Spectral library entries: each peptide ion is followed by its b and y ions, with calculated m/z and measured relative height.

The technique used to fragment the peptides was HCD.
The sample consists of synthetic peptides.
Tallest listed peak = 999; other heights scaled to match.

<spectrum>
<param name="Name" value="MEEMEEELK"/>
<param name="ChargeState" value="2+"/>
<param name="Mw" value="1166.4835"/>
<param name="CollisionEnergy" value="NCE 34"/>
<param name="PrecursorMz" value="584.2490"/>
<mzs>147.113 260.197 261.090 389.239 390.133 518.282 647.325 778.365 907.408 1036.450</mzs>
<intensities>295 402 903 185 474 271 315 537 999 595</intensities>
<ann>"y1" "y2" "b2" "y3" "b3" "y4" "y5" "y6" "y7" "y8"</ann>
</spectrum>

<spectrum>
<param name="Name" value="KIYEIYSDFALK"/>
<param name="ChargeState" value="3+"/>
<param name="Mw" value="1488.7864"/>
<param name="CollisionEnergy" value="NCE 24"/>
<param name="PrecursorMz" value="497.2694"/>
<mzs>147.113 242.186 260.197 267.650 297.168 331.234 340.684 405.250 405.723 422.216 449.239 478.302 534.292 593.329 615.806 647.376 680.361 681.353 810.440 843.425 1012.499</mzs>
<intensities>58 27 50 21 6 48 79 17 46 194 29 138 463 196 7 861 999 203 204 467 20</intensities>
<ann>"y1" "b2" "y2" "b4(2+)" "y5(2+)" "y3" "y6(2+)" "b3" "b6(2+)" "y7(2+)" "b7(2+)" "y4" "b4" "y5" "b10(2+)" "b5" "y6" "y11(2+)" "b6" "y7" "b8"</ann>
</spectrum>

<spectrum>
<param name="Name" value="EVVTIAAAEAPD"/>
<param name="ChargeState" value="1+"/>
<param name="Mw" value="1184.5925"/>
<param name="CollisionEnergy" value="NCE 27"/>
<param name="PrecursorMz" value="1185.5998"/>
<mzs>229.118 231.098 302.135 328.187 429.234 542.318 573.251 613.356 644.289 684.393 755.430 757.373 884.472 955.509</mzs>
<intensities>122 323 110 170 441 526 49 971 40 999 935 130 910 292</intensities>
<ann>"b2" "y2" "y3" "b3" "b4" "b5" "y6" "b6" "y7" "b7" "b8" "y8" "b9" "b10"</ann>
</spectrum>

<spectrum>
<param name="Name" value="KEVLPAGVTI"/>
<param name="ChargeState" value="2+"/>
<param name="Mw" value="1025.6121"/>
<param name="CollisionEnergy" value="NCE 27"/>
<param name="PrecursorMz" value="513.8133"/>
<mzs>132.102 233.150 258.145 284.179 319.697 332.218 348.208 357.213 389.239 397.742 448.266 460.277 470.297 557.329 567.350 638.387 670.413 695.409 794.477 895.525</mzs>
<intensities>213 906 69 12 15 10 49 52 6 37 250 8 276 253 14 89 39 422 999 286</intensities>
<ann>"y1" "y2" "b2" "b5(2+)" "b6(2+)" "y3" "b7(2+)" "b3" "y4" "b8(2+)" "b9(2+)" "y5" "b4" "y6" "b5" "b6" "y7" "b7" "b8" "b9"</ann>
</spectrum>

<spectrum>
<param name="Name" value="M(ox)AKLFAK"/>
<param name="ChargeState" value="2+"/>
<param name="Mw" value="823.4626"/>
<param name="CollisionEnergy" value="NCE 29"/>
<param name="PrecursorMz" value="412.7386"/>
<mzs>147.113 218.150 219.080 239.655 303.702 339.221 347.175 365.218 478.302 606.397 677.434 678.364</mzs>
<intensities>999 434 184 17 88 109 102 386 668 459 261 173</intensities>
<ann>"y1" "y2" "b2" "y4(2+)" "y5(2+)" "y6(2+)" "b3" "y3" "y4" "y5" "y6" "b6"</ann>
</spectrum>